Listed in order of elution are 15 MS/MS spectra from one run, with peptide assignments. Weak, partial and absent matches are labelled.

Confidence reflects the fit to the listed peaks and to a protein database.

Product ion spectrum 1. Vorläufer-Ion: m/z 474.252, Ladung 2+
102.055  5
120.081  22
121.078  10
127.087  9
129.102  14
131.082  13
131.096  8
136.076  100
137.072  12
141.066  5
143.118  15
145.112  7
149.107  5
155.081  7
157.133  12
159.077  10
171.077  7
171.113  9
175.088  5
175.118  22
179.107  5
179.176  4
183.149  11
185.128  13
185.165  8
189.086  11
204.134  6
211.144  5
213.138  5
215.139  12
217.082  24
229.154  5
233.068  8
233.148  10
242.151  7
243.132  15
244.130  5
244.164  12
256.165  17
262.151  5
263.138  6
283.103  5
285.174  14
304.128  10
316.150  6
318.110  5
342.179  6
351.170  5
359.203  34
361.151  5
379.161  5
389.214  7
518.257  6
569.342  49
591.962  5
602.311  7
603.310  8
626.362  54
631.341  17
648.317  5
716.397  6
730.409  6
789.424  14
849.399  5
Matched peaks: 127.09: internal GP-CO; 131.08: a2; 136.08: Y immonium; 141.07: b2-H2O; 155.08: internal GP; 159.08: b2; 175.12: y1; 183.15: internal PI-CO; 211.14: internal PI; 262.15: y2; 285.17: y5++; 304.13: b3-H2O; 342.18: y3-NH3; 359.20: y3; 361.15: b4-H2O; 379.16: b4; 569.34: y5; 626.36: y6; 789.42: y7
Interpretation: GTYGPIPSR, 0.99
Explained intensity: 49%
Residues the ladder does not order: G1-T2, P5-I6
Looks chimeric with: TDVIEVDR, charge 2, m/z 473.75; its peaks: 217.08: b2; 316.15: b3; 389.21: y3; 518.26: y4; 631.34: y5; 730.41: y6

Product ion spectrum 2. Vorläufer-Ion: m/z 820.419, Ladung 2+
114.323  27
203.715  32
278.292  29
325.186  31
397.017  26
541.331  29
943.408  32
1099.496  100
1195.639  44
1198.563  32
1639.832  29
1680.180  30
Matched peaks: 325.19: b4-H2O; 541.33: b6; 943.41: y9; 1099.50: y11; 1198.56: y12; 1639.83: parent
Interpretation: LGATVVGVSGDSPESHK, 0.60

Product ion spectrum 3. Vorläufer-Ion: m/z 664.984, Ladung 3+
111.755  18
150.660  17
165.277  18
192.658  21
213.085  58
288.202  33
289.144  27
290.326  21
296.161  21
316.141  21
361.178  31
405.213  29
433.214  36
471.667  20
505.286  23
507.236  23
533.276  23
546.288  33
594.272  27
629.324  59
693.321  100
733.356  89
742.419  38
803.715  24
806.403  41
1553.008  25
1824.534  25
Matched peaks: 288.20: y2; 546.29: y4; 594.27: b10++; 629.32: y5-CH4SO; 693.32: y5; 733.36: b6; 806.40: y6
Interpretation: KTM[Oxidation]EINPDNQIM[Oxidation]EELR, 0.90
Explained intensity: 42%
Residues the ladder does not order: K1-N6, P7-Q10, L15-R16

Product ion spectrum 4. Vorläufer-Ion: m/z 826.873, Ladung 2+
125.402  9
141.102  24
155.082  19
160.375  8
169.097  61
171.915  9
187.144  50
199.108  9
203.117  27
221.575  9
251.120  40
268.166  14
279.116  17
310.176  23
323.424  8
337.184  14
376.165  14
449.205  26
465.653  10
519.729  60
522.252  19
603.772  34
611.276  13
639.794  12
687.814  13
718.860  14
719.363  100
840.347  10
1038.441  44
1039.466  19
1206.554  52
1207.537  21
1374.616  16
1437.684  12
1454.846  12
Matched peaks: 251.12: a2; 279.12: b2; 337.18: internal PAPA; 376.17: b3; 519.73: y10++; 603.77: y12++; 611.28: y5; 687.81: y14++; 840.35: y8; 1038.44: y10; 1206.55: y12; 1374.62: y14
Interpretation: FMPAPAPTGGDGYSER, 0.90
Explained intensity: 39%
Residues the ladder does not order: F1-M2, P5-A6, P7-T8, G9-D11, G12-R16

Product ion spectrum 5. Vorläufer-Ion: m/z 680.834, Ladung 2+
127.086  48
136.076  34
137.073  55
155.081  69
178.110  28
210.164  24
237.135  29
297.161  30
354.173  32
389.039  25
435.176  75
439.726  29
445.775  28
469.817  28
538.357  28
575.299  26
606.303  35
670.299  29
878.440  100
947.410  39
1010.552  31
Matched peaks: 127.09: a2; 137.07: b2-H2O; 155.08: b2; 354.17: b4; 439.73: y7++; 878.44: y7
Interpretation: GPAQEPDC[Carbamidomethyl]FIVK, 0.90
Explained intensity: 40%
Residues the ladder does not order: G1-P2, A3-Q4, P6-K12

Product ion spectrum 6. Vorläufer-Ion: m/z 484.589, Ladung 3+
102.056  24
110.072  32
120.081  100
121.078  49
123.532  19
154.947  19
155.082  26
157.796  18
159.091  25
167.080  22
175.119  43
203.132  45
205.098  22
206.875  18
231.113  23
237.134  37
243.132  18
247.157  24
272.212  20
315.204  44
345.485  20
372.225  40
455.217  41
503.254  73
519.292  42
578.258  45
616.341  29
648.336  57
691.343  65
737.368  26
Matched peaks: 102.06: E immonium; 110.07: H immonium; 120.08: F immonium; 155.08: internal GP; 205.10: internal FG; 237.13: b2; 243.13: internal IE; 315.20: y3; 372.23: y4; 455.22: internal PEDI; 519.29: y5; 578.26: b5; 648.34: y6; 691.34: b6
Interpretation: VHPEDIIEFGPAK, 0.99
Explained intensity: 56%
Residues the ladder does not order: V1-H2, P3-D5, P11-K13

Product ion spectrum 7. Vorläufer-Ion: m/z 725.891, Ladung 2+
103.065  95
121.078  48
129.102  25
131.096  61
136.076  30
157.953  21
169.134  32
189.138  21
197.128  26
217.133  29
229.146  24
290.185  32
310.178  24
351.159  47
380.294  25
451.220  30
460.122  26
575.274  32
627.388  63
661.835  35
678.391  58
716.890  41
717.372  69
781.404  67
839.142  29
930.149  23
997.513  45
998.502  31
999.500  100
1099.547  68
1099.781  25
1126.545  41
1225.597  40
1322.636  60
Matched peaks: 136.08: Y immonium; 661.84: y12++; 678.39: y6; 716.89: parent-H2O++; 717.37: parent-NH3++; 997.51: y9; 1126.55: y10; 1225.60: y11
Interpretation: KPVEGFDIYLGGR, 0.90
Explained intensity: 25%
Residues the ladder does not order: G5-D7, I8-R13

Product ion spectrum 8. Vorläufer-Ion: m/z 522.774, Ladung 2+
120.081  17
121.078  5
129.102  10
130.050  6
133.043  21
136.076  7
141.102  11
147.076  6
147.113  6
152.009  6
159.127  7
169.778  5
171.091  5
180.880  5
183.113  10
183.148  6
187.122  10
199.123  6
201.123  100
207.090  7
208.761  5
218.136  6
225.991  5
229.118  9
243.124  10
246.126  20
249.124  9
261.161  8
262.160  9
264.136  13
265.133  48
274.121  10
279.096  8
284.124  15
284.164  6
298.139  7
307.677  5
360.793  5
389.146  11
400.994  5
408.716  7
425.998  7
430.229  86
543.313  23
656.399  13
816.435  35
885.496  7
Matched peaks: 129.10: y1-H2O; 133.04: C(cam) immonium; 147.11: y1; 201.12: a2; 229.12: b2; 246.13: internal IC[Carbamidomethyl]-CO; 274.12: internal IC[Carbamidomethyl]; 284.12: internal PGE; 389.15: b3; 408.72: y7++; 430.23: y4; 543.31: y5; 656.40: y6; 816.44: y7
Interpretation: DIC[Carbamidomethyl]LLPGEK, 0.99
Explained intensity: 56%
Residues the ladder does not order: D1-I2, P6-E8

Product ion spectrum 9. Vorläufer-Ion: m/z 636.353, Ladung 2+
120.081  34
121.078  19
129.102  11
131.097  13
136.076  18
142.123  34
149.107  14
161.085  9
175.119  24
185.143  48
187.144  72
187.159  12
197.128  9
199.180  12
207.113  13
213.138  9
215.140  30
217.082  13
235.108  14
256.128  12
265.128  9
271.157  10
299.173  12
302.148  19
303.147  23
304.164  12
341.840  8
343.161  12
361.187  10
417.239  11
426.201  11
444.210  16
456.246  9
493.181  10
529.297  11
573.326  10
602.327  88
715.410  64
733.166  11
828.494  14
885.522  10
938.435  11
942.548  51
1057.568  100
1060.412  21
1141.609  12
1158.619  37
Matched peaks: 175.12: y1; 187.14: a2; 197.13: b2-H2O; 215.14: b2; 217.08: internal TD; 299.17: internal LGQ; 304.16: y2; 343.16: internal DGGL; 417.24: y3; 426.20: b5-H2O; 444.21: b5; 602.33: y5; 715.41: y6; 828.49: y7; 885.52: y8; 942.55: y9; 1057.57: y10; 1158.62: y11
Interpretation: ITDGGLLGQIER, 0.99
Explained intensity: 57%
Residues the ladder does not order: G8-Q9

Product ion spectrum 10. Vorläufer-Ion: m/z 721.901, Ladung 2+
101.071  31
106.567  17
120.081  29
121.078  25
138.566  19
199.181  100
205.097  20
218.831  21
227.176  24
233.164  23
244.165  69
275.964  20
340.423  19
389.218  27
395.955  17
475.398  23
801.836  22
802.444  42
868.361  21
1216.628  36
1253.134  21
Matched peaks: 199.18: a2; 227.18: b2; 244.17: y2; 802.44: y8; 1216.63: y12
Interpretation: LIEDGIVTGGMIPK, 0.60

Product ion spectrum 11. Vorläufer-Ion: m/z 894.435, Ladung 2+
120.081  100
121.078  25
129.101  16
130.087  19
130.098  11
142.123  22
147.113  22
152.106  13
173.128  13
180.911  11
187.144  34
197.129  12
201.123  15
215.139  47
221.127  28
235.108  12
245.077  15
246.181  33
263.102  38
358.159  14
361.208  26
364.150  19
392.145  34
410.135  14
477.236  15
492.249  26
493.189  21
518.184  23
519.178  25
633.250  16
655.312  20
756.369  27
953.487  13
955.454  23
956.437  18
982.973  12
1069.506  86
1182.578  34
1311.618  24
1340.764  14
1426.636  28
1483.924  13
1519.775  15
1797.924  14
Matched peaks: 120.08: F immonium; 129.10: y1-H2O; 130.09: y1-NH3; 147.11: y1; 187.14: a2; 197.13: b2-H2O; 215.14: b2; 235.11: internal FD-CO; 245.08: internal DE; 246.18: y2; 263.10: internal FD; 358.16: internal DEI; 361.21: y3; 364.15: internal TFD; 392.15: internal FDE; 477.24: b4; 492.25: y4; 655.31: y5; 756.37: y6; 955.45: y8; 1069.51: y9; 1182.58: y10; 1311.62: y11; 1426.64: y12
Interpretation: LTFDEINAQTYMDVK, 0.99
Explained intensity: 68%
Residues the ladder does not order: L1-T2, A8-Q9

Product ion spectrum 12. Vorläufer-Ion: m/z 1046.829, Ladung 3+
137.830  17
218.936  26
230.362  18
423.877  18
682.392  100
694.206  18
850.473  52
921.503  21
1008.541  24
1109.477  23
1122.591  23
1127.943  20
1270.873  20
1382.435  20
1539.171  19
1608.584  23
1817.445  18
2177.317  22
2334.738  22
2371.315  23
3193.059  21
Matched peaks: 682.39: y8; 850.47: y10; 921.50: y11; 1008.54: y12; 1109.48: b11; 1122.59: y13
Interpretation: SASTAVESDNFLATDC[Carbamidomethyl]TFVNSAPAPPGGAVGK, 0.60

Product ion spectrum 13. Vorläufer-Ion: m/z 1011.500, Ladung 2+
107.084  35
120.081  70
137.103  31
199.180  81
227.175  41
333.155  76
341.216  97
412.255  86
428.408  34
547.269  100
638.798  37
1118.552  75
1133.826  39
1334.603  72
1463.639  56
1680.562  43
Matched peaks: 120.08: F immonium; 199.18: a2; 227.18: b2; 333.16: internal NAF; 341.22: b3; 412.26: b4; 547.27: y5; 1118.55: y11; 1334.60: y13; 1463.64: y14
Interpretation: LINAFESEGGASWLAEEAK, 0.90
Explained intensity: 78%
Residues the ladder does not order: S7-E8, G9-L14, A15-K19

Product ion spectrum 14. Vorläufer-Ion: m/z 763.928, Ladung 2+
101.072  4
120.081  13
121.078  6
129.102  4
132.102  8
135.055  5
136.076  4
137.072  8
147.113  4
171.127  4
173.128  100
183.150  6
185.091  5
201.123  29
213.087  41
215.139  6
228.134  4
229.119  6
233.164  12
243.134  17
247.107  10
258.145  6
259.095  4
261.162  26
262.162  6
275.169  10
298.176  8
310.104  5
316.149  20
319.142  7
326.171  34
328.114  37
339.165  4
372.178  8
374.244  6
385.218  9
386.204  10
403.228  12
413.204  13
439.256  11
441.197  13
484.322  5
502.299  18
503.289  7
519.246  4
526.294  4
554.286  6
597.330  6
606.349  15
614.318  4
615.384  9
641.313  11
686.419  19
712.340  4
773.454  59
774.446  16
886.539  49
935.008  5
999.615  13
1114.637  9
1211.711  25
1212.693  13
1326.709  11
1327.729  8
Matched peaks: 101.07: Q immonium; 129.10: y1-H2O; 147.11: y1; 173.13: a2; 185.09: internal DP-CO; 201.12: b2; 213.09: internal DP; 228.13: internal VQ; 229.12: internal ID; 258.15: y2-NH3; 275.17: y2; 316.15: b3; 326.17: internal IDP; 328.11: internal DPD; 385.22: y3-H2O; 386.20: y3-NH3; 403.23: y3; 413.20: b4; 439.26: internal PDIL; 441.20: internal IDPD; 502.30: y4; 606.35: y11++; 615.38: y5; 641.31: b6; 686.42: y6; 773.45: y7; 886.54: y8; 999.62: y9; 1114.64: y10; 1211.71: y11; 1326.71: y12
Interpretation: SIDPDILSAIVQQK, 0.99
Explained intensity: 71%
Residues the ladder does not order: S1-I2

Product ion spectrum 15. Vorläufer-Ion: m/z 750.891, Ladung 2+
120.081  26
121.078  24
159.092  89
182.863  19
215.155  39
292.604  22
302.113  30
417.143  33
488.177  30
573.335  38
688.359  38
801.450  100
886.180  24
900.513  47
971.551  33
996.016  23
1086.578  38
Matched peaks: 159.09: W immonium; 302.11: internal DW; 417.14: internal DWD; 488.18: internal DWDA; 573.34: y5; 688.36: y6; 801.45: y7; 900.51: y8; 971.55: y9; 1086.58: y10
Interpretation: IDWDAVIDAEVVR, 0.99
Explained intensity: 73%
Residues the ladder does not order: I1-W3, A9-R13

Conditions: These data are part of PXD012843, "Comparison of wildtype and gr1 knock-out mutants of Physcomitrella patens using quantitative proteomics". organism=Physcomitrium patens. Proteolysis was carried out with trypsin. Instrument used: Q Exactive. Fragmentation used: HCD.